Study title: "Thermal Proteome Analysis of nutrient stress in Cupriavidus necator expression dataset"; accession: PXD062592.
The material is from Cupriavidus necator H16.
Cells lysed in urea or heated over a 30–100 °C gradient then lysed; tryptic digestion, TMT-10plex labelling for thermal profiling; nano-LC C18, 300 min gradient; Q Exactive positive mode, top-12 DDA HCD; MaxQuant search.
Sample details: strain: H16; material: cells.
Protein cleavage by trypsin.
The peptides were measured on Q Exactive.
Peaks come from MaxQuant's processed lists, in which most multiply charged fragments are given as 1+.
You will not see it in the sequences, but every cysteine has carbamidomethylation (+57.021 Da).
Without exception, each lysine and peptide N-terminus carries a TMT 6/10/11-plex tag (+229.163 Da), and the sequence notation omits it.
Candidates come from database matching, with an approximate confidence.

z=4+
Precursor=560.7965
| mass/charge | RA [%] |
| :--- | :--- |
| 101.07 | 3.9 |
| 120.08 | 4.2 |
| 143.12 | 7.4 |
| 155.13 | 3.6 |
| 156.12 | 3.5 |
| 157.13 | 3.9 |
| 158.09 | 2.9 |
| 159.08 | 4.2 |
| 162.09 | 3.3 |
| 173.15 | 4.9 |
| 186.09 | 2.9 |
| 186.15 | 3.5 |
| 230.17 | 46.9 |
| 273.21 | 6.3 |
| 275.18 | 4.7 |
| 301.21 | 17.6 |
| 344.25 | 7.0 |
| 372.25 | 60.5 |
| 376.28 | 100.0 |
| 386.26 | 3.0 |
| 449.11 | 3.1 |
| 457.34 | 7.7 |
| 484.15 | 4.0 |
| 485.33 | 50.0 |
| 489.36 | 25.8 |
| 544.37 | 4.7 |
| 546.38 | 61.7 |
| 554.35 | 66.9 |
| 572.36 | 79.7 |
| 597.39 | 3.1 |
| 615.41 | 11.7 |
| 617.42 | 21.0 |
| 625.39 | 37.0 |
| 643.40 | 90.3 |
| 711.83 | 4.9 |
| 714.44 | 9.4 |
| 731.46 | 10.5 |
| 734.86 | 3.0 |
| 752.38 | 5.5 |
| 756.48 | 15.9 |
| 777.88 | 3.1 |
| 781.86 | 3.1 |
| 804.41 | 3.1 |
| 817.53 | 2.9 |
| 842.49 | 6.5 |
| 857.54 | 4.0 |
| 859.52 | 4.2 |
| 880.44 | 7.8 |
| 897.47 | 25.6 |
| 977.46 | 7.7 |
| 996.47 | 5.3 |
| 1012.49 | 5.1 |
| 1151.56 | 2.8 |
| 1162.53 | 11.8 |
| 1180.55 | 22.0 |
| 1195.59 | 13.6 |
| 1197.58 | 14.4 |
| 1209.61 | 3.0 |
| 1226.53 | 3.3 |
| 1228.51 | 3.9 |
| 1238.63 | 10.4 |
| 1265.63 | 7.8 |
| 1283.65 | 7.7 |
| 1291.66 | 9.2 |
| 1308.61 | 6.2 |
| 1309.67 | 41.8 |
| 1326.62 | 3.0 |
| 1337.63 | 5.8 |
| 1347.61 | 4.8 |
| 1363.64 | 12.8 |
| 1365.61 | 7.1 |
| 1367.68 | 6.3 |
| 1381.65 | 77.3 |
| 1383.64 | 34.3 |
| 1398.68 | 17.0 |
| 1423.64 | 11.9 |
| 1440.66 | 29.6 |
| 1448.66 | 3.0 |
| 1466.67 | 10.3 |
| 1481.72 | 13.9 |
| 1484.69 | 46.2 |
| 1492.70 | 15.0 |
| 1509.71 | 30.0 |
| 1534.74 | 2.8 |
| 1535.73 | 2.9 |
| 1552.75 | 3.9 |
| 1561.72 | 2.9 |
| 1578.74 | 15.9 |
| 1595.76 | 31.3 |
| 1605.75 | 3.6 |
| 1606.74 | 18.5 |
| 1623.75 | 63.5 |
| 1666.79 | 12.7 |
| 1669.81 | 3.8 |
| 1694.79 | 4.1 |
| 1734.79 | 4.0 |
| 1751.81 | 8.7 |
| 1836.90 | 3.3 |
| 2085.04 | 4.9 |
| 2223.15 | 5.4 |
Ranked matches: {"AAISALTGENADQNAGIK with a calcium ion in place of two protons (+37.947 Da) (unlocalised)": "90%"}
Protein: Chaperonin GroEL (groEL, Q0KDR7); Species: Cupriavidus necator
Peak identities:
  101.07 imm(Q)
  158.09 internal NA-CO
  159.08 internal SA
  186.09 internal NA
  230.17 whole tag
  273.21 a1
  301.21 b1
  344.25 a2
  372.25 b2
  376.28 y1
  457.34 a3
  485.33 b3
  489.36 y2
  544.37 a4
  546.38 y3
  554.35 b4-H2O
  572.36 b4
  615.41 a5
  617.42 y4
  625.39 b5-H2O
  643.40 b5
  714.44 y5-NH3
  731.46 y5
  756.48 b6
  842.49 y6-NH3
  857.54 b7
  859.52 y6
  1195.59 b10
  1308.61 y10-H2O
  1326.62 y10
  1363.64 b12-H2O
  1381.65 b12
  1383.64 y11
  1466.67 y12-H2O
  1481.72 a13
  1484.69 y12
  1509.71 b13
  1595.76 a14
  1605.75 b14-H2O
  1606.74 b14-NH3
  1623.75 b14
  1666.79 a15
  1694.79 b15
  1734.79 b16-NH3
  1751.81 b16